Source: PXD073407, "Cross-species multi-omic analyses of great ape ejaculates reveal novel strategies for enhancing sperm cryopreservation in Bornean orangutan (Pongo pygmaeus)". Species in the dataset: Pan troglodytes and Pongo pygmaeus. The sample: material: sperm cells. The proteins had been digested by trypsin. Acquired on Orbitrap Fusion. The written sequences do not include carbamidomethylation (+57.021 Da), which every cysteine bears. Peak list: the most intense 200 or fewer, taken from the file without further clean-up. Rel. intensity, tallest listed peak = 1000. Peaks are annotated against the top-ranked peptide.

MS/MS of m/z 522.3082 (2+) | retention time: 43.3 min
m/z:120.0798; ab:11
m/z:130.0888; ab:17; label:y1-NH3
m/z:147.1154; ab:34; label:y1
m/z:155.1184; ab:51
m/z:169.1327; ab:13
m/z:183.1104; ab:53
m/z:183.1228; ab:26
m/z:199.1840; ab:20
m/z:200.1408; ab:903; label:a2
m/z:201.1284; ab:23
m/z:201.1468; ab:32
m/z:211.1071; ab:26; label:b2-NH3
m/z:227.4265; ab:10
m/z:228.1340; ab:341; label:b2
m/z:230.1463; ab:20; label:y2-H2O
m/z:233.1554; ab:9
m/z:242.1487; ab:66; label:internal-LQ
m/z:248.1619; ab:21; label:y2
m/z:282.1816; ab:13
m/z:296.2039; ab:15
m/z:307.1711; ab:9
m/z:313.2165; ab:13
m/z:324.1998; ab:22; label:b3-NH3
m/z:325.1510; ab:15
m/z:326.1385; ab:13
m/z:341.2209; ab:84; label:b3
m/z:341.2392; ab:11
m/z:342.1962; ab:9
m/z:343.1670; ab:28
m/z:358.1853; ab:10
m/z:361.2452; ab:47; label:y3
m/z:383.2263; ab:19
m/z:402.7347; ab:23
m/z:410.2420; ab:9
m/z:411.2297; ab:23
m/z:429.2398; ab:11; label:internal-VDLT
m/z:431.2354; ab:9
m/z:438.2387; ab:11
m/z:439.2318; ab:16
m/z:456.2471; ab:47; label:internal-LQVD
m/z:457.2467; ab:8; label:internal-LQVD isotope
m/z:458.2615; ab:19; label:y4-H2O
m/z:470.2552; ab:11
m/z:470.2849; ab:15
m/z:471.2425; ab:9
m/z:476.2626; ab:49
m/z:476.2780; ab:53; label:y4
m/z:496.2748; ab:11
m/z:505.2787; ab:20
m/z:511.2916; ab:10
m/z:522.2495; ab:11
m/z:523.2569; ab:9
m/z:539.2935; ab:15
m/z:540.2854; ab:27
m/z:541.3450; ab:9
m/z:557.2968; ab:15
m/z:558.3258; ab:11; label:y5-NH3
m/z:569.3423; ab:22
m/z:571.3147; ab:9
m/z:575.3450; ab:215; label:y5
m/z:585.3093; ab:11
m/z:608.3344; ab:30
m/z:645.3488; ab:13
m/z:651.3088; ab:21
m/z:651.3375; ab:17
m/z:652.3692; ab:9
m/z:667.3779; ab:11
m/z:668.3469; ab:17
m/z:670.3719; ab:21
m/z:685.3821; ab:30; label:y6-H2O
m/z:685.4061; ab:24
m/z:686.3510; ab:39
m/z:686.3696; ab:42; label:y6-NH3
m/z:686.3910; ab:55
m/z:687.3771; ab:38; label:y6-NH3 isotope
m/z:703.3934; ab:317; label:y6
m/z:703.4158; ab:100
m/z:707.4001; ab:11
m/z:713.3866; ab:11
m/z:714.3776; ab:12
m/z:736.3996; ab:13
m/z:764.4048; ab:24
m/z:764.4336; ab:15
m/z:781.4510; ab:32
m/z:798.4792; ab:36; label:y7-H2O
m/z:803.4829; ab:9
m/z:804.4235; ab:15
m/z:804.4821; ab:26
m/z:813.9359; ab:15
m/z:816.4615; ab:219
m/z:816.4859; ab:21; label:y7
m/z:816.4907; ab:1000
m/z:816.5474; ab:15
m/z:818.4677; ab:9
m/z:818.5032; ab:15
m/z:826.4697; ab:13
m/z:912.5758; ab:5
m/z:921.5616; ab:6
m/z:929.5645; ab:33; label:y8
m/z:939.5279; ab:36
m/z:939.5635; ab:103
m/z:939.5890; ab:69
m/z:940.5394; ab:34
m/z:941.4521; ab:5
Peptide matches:
  NLLQVDLTK (prob. 99%)
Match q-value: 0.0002
Observed mass: 1042.602 Da